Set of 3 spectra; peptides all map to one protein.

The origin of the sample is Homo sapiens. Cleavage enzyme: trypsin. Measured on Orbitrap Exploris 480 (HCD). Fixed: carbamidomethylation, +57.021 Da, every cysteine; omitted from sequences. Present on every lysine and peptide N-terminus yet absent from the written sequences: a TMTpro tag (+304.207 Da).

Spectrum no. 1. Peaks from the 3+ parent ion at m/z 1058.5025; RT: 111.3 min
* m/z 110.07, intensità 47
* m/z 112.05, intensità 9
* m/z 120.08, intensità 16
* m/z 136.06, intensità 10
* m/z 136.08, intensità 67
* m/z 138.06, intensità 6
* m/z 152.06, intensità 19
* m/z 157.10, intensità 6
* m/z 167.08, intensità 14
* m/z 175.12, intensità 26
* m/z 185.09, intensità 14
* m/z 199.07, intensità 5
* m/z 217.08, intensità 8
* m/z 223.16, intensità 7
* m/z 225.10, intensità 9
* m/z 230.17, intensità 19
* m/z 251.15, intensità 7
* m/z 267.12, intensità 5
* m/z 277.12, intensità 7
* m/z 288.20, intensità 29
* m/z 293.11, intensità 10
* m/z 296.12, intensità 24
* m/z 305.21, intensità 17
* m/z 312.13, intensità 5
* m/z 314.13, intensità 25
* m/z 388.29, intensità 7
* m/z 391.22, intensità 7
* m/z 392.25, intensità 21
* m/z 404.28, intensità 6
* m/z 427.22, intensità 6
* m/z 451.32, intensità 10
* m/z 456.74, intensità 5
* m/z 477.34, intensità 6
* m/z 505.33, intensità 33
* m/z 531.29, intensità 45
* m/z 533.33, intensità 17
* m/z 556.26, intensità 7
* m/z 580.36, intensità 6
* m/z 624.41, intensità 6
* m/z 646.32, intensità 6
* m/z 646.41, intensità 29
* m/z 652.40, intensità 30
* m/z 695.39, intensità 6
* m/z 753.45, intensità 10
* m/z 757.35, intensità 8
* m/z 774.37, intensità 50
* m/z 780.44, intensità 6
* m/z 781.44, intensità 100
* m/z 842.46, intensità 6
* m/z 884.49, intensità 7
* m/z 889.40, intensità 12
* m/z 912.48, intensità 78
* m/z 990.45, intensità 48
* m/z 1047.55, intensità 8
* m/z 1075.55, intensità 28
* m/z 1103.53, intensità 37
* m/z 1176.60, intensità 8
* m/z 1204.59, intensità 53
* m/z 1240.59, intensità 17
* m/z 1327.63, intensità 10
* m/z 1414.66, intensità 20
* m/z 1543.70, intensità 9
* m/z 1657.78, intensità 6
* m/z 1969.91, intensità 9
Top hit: SIFEMYEPSELESSHLTDQDNEIR (firm, 99%)
Labelled peaks: b4 at 781.44; b5 at 912.48; imm(Y) at 136.08; b7 at 1204.59; y6 at 774.37; y8 at 990.45; imm(H) at 110.07; y4 at 531.29; y9 at 1103.53; b2 at 505.33; b3 at 652.40; y2 at 288.20; b6 at 1075.55; y1 at 175.12; int. EPS at 314.13; int. EPS-H2O at 296.12; b1 at 392.25; y12 at 1414.66; intact tag at 305.21; y10 at 1240.59; imm(F) at 120.08; int. PS at 185.09; int. PS-H2O at 167.08; y7 at 889.40; y11 at 1327.63; a4 at 753.45; int. YE at 293.11; y17 at 1969.91; y13 at 1543.70; int. SH at 225.10; a6 at 1047.55; int. SE at 217.08; y6-NH3 at 757.35; a7 at 1176.60; int. HL at 251.15; int. HL-CO at 223.16; a5 at 884.49; int. FE at 277.12; int. PSELE at 556.26; a2 at 477.34; int. PSEL at 427.22; a3 at 624.41; y5 at 646.32; int. PS-CO at 157.10; int. SSH at 312.13; int. SE-H2O at 199.07

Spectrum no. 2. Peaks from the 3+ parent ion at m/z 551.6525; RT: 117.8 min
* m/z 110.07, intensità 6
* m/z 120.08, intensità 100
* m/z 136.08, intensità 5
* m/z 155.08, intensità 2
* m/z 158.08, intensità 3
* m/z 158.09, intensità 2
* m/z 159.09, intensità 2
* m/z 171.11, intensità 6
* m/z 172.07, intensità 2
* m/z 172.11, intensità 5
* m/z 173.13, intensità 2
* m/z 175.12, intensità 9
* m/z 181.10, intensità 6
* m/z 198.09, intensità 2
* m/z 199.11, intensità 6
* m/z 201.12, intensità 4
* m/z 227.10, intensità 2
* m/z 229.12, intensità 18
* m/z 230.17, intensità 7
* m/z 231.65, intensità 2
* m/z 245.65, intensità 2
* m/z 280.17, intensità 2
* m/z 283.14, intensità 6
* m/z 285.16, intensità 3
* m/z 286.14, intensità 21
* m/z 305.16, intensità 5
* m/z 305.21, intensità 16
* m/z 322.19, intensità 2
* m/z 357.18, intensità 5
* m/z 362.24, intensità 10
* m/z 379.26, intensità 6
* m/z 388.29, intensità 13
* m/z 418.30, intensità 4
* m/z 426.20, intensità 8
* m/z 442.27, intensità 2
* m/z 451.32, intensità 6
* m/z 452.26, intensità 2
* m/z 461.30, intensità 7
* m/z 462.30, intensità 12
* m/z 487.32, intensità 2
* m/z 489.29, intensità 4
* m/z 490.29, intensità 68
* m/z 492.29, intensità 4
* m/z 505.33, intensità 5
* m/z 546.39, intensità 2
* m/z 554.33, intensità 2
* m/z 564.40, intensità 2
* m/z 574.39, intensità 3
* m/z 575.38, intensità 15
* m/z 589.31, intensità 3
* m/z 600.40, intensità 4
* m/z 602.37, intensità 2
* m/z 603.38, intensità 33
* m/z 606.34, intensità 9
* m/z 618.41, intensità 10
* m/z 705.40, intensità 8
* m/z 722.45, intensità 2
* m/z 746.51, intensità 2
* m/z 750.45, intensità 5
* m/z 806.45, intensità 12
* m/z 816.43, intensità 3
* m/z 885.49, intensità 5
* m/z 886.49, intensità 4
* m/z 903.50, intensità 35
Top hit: GQIFPTVNGLFR (firm, 99%)
Labelled peaks: imm(F) at 120.08; b2 at 490.29; y8 at 903.50; b3 at 603.38; intact tag at 305.21; a3 at 575.38; y7 at 806.45; a2 at 462.30; b1 at 362.24; y1 at 175.12; y5 at 606.34; y6 at 705.40; int. PT at 199.11; int. PT-H2O at 181.10; int. GL at 171.11; b4 at 750.45; y8-H2O at 885.49; y2-NH3 at 305.16; y4 at 492.29; y8-NH3 at 886.49; int. TV at 201.12; y5-NH3 at 589.31; int. NGL at 285.16; y1-NH3 at 158.09; int. TV-CO at 173.13; y8 2+ at 452.26; y2 at 322.19; int. NG at 172.07; a4 at 722.45

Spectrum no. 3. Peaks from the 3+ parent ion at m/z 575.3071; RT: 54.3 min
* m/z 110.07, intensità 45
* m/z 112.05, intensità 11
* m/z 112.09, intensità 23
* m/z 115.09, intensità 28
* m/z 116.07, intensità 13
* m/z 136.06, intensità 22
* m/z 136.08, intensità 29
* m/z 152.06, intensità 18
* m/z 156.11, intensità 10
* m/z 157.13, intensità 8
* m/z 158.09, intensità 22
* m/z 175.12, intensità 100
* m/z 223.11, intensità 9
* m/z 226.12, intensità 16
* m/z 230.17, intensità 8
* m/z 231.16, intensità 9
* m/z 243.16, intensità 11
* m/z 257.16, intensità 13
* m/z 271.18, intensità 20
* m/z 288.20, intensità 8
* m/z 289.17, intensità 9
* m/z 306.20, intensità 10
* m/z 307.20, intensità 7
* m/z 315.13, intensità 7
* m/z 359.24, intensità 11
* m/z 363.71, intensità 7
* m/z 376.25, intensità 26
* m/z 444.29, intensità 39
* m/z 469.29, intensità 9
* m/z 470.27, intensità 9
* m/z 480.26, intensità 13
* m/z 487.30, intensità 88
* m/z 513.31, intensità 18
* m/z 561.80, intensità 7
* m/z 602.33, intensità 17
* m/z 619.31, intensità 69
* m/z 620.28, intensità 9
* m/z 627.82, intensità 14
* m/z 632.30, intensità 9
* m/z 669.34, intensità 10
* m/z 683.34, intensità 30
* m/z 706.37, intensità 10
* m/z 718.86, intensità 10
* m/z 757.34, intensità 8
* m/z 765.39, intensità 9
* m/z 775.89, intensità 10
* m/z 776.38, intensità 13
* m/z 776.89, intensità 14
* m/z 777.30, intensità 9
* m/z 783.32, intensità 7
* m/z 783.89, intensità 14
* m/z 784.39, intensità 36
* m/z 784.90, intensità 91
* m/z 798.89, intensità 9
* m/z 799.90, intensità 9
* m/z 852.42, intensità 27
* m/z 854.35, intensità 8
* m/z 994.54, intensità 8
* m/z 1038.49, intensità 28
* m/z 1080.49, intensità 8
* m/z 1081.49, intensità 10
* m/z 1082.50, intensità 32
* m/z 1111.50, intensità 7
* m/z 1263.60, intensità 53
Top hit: RPQGESYDQAIR (firm, 99%)
Labelled peaks: y1 at 175.12; y4 at 487.30; b8 2+ at 619.31; y11 at 1263.60; b9 2+ at 683.34; imm(Y) at 136.08; y9 at 1038.49; y7 at 852.42; imm(R-NH3) at 112.09; y1-NH3 at 158.09; y2-NH3 at 271.18; y5 at 602.33; int. PQ at 226.12; b6 2+ at 480.26; y3 at 359.24; b10 2+ at 718.86; y4-NH3 at 470.27; b1 2+ at 231.16; y4-H2O at 469.29; y11 2+ at 632.30; y6 at 765.39; y2 at 288.20; b4-NH3 2+ at 363.71; b7 2+ at 561.80; int. QGE at 315.13

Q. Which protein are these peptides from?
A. Transcription elongation factor SPT6 (SUPT6H, Q7KZ85).